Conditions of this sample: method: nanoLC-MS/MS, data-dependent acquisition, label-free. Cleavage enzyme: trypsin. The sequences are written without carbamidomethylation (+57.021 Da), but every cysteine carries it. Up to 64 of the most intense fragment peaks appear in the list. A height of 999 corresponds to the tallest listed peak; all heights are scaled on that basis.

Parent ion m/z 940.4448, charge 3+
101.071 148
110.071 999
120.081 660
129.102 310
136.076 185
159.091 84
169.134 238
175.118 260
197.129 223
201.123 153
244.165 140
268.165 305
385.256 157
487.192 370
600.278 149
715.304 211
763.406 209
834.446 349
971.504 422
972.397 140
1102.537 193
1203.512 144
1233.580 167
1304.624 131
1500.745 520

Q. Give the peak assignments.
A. 175.12 y1+, 385.26 y3+, 763.41 y6+, 834.45 y7+, 971.50 y8+, 1102.54 y9+, 1233.58 y10+, 1304.62 y11+, 1500.75 y13+, 487.19 b4+, 600.28 b5+, 715.30 b6+, 972.40 b8+, 169.13 int VP-CO, 197.13 int VP, 201.12 int TV, 268.17 int PVA, 101.07 immonium Q, 110.07 immonium H, 120.08 immonium F, 136.08 immonium Y

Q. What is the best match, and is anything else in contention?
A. DSFHLDEQFTVPVAMMHAQSYPLR
Confidence: 99%

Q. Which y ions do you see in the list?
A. y1, y3, y6, y7, y8, y9, y10, y11 and y13.

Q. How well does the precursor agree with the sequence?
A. The theoretical m/z is 940.4475, which gives an error of -2.9 ppm.

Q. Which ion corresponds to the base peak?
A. That's immonium H at m/z 110.071, in other words the immonium ion of histidine.

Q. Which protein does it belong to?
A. Serpin family F member 2 (Serpinf2, A0A8I6AQI7), residues 323 to 346.